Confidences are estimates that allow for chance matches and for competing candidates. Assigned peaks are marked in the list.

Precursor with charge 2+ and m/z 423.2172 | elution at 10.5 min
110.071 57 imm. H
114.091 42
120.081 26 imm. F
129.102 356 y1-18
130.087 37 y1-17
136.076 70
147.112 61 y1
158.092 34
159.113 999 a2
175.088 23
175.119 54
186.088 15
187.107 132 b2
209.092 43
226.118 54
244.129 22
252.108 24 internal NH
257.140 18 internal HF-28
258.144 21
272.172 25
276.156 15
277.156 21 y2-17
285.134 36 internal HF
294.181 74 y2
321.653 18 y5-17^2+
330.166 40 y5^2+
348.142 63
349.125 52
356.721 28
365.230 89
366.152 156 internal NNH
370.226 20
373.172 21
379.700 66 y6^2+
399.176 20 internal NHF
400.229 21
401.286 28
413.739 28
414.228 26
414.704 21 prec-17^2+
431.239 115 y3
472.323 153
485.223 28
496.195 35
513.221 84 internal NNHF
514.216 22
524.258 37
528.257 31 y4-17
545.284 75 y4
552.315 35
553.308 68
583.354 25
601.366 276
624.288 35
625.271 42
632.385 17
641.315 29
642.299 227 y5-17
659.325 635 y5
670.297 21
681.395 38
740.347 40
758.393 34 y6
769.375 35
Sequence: SVNNHFK
Probability correct: 99%
Modified residues: none
Elemental formula: C37H56N12O11
Theoretical neutral mass: 844.4192 Da
Share of listed intensity explained: 66%
Bonds covered: 6 of 6
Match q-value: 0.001
Protein: Uncharacterized protein (Amuc_1656, B2UM31)
Organism: Akkermansia muciniphila
Specificity: one end was not made by the enzyme
Order not shown by the fragments: none

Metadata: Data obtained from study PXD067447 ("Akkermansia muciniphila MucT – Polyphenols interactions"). In terms of species, the sample is from Akkermansia muciniphila ATCC BAA-835. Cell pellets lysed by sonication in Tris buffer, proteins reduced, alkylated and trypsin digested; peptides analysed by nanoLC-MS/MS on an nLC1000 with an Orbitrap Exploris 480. Conditions of this sample: strain: MucT (ATCC BAA-835); material: cells; medium: basal medium; treatment: vehicle control; time: 12 h. Digestion was done with trypsin. Fragment spectra were generated by HCD and measured on Orbitrap Exploris 480.